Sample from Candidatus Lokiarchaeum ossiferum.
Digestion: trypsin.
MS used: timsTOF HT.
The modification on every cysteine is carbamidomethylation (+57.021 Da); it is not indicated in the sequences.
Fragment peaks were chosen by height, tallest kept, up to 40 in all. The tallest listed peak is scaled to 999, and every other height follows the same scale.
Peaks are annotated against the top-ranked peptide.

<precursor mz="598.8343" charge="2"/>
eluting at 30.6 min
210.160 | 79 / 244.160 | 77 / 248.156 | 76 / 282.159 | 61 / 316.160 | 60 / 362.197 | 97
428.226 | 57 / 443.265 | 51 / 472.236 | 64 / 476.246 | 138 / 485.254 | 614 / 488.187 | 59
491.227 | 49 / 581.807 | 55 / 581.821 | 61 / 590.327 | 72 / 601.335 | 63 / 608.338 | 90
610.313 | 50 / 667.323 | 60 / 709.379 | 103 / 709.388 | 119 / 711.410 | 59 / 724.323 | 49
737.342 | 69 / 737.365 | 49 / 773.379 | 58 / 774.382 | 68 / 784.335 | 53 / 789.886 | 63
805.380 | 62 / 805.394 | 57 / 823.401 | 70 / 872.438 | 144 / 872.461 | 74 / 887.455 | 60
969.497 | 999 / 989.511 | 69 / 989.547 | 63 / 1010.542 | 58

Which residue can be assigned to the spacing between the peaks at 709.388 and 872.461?
Gap 163.073: tyrosine (Y), residue mass 163.063.

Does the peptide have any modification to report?
Modifications to report: none.

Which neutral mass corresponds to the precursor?
1195.654 Da [(m/z − 1.00728) × 2].

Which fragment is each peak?
248.156 [y2 +TK], 362.197 [y3 +N], 608.338 [y5 +FV], 709.388 [y6 +T], 872.461 [y7 +Y], 969.497 [y8 +P], 485.254 [y8++], 443.265 [y4-H2O], 476.246 [y8-H2O++], 210.160 [b2-H2O], 590.327 [precursor-NH3++]

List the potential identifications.
KVPYTFVNTK
Probability correct: 99%

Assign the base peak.
m/z 969.497 is y8: the last 8 residues (PYTFVNTK), charge 1+.

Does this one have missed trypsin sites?
1 found, after K1.